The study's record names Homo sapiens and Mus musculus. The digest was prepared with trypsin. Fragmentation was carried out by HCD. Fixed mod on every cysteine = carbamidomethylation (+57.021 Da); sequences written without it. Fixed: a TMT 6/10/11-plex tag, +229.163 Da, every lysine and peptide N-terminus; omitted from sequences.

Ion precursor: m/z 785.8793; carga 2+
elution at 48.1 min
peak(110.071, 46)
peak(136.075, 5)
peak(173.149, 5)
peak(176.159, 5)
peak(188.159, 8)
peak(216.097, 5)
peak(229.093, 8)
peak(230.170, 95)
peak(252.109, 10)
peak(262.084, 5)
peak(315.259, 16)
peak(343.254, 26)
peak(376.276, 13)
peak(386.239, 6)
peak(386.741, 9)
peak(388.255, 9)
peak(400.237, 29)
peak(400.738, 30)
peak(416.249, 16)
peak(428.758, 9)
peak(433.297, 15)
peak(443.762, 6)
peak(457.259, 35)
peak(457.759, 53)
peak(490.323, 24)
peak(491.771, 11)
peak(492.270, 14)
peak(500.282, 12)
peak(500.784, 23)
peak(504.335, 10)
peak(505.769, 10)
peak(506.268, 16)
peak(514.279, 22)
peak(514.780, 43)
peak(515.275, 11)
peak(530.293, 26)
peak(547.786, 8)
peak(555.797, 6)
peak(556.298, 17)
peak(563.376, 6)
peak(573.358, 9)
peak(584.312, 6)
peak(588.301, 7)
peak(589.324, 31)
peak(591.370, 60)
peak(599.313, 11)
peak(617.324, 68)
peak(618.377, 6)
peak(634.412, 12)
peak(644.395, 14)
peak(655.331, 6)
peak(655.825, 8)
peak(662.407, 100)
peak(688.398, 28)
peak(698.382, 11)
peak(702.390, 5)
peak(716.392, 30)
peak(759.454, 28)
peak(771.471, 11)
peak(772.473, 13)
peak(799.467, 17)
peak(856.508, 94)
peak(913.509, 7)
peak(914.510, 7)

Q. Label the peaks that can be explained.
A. 110.07 -> imm. H, 136.08 -> imm. Y, 230.17 -> cleaved tag, 315.26 -> a1, 343.25 -> b1, 400.24 -> b5++, 400.74 -> b5++ iso1, 457.26 -> b6++, 490.32 -> b2, 505.77 -> b7-NH3++, 514.28 -> b7++, 563.38 -> a3, 573.36 -> b3-H2O, 591.37 -> b3, 634.41 -> a4, 644.40 -> b4-H2O, 662.41 -> b4, 771.47 -> a5, 799.47 -> b5, 913.51 -> b6, 914.51 -> b6 iso1

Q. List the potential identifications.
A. LFTAHNNM[Oxidation]TNY [99%]

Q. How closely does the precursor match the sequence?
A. The m/z should be 785.8797 in theory, so the error is -0.5 ppm.

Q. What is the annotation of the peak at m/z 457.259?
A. The identity of the m/z 457.259 peak is b6++: the first 6 residues (LFTAHN), charge 2+.

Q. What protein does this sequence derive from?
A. ATP-dependent RNA helicase A (DHX9, Q08211, Homo sapiens), residues 738 to 748 (not unique: other genes encoding it, 1).

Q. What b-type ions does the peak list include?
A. b1, b2, b3, b4, b5, b6 and b7.